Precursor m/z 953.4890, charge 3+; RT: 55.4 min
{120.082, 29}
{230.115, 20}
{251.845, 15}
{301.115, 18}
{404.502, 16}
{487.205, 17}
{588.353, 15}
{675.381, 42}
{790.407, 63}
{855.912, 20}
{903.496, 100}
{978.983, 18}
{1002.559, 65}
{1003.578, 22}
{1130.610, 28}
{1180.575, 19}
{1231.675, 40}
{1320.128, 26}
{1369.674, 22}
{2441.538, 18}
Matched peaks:
y5	588.35
y6 +S	675.38
y7 +D	790.41
y8 +I	903.50
y9 +V	1002.56
y10 +Q	1130.61
y11 +T	1231.68
b3 +EGN	301.12
b16-H2O²⁺	855.91
internal-TQ	230.12
immonium F	120.08
Call: EGNFGINGKDFFSTITQVIDSLNSVR
Conf.: 90%
Intensity explained: 72%; Bond coverage: 8 of 25; Residues the ladder does not order: E1-N3, F4-I15, L22-R26

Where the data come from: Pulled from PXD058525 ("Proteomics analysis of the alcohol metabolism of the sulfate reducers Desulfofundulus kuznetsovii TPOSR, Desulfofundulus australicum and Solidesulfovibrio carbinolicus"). The proteins were cleaved with trypsin. Tandem mass spectra were obtained on Orbitrap Exploris 480 by means of HCD fragmentation.